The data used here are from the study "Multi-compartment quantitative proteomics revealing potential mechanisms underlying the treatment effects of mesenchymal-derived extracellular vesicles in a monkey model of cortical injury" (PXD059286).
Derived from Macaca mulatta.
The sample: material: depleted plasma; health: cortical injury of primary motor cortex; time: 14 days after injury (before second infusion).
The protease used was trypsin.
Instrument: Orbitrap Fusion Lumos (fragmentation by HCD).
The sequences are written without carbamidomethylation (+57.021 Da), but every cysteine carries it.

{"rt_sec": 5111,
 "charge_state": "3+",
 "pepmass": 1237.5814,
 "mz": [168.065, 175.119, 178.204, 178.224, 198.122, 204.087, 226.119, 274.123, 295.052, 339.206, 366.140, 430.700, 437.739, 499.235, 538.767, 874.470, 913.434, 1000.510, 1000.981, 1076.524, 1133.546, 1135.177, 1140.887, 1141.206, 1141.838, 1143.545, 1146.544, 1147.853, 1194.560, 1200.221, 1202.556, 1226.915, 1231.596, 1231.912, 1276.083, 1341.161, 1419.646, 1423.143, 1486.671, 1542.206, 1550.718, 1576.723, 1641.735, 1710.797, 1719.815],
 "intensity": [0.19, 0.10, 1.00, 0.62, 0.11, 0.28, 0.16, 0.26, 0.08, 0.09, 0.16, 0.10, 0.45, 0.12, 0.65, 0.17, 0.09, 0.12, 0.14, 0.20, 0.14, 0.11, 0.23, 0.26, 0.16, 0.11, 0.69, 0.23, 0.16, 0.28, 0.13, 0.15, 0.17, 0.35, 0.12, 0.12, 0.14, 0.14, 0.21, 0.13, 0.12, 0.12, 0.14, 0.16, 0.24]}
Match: ICPQLQQYEMHGPEGLRVGYYDSDVMGRGQAR - low
Observed mass: 3709.722 Da
Fragment assignments:
y(1) 175.119
b(2) 274.123
internal-PQL 339.206
y(8)^2 437.739
b(4) 499.235
y(10)^2 538.767
y(8) 874.470
y(10) 1076.524
y(21)-NH3^2 1133.546
y(30)^3 1146.544
precursor-NH3^3 1231.912
y(30)-NH3^2 1710.797